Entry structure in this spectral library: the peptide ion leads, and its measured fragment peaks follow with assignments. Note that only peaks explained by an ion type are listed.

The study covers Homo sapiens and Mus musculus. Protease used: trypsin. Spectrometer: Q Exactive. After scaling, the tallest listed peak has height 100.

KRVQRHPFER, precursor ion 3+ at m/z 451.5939
102.05 9 E immonium
110.07 16 H immonium
112.09 10 R-NH3 immonium
175.12 48 y1
226.12 23 y3++
274.64 12 y4++
334.72 26 b5++
343.17 9 y5++
394.74 14 b6-NH3++
403.25 12 b6++
445.92 100 precursor-NH3+++
534.79 19 y8++
548.28 34 y4
589.83 26 b9++
685.34 17 y5
Posterior probability: 0.99

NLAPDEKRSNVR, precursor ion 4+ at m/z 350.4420
102.06 5 E immonium
175.12 13 y1
200.14 17 a2
228.14 4 b2
274.19 7 y2
296.84 21 y7+++
316.18 5 y5++
367.53 100 y9+++
380.23 17 y6++
391.21 12 y10+++
444.75 24 y7++
493.75 5 y8-NH3++
502.27 48 y8++
542.28 4 y9-NH3++
550.79 39 y9++
586.31 4 y10++
Posterior probability: 0.99